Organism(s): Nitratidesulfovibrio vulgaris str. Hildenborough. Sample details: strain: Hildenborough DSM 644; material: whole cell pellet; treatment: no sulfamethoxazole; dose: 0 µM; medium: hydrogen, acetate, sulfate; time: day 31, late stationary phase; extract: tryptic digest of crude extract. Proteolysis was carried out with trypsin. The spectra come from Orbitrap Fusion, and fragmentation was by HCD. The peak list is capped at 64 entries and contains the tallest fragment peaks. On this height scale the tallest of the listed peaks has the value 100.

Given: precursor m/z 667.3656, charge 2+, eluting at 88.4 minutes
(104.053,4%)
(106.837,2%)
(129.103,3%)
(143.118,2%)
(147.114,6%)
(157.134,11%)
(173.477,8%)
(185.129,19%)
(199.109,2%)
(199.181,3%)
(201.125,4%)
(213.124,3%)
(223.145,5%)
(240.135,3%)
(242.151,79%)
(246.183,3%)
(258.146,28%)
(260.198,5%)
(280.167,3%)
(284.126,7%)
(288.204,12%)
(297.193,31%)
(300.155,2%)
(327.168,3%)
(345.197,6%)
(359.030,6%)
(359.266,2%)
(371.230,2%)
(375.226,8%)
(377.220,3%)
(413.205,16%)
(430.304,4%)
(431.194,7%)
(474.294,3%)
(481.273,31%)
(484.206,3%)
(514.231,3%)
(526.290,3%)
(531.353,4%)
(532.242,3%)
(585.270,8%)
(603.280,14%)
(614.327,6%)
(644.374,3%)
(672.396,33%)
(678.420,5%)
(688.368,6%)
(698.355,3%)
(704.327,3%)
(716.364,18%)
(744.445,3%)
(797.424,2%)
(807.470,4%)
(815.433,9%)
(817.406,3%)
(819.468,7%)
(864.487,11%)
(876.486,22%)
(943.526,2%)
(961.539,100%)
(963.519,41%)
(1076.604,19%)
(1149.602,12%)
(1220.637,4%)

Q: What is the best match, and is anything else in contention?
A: LAGMPGEFTAIVK 99%

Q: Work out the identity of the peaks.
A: immonium M at 104.053, y1-H2O at 129.103, y1 at 147.114, a2 at 157.134, b2 at 185.129, b3 at 242.151, y2 at 246.183, internal PGE at 284.126, y3 at 359.266, y4 at 430.304, internal PGEF at 431.194, y9^2+ at 481.273, y5 at 531.353, internal PGEFT at 532.242, internal PGEFTA at 603.280, y6 at 678.420, y7 at 807.470, y8 at 864.487, y9-H2O at 943.526, y9 at 961.539, y11 at 1149.602, y12 at 1220.637
Likely interfering peptide: SGILSGFPTVDIK, 2+, precursor 667.37. Ions: b3 at 258.146, y2 at 260.198, b4 at 371.230, y3 at 375.226, y4 at 474.294, y6 at 672.396, y7 at 819.468, y8 at 876.486, y9 at 963.519, y10 at 1076.604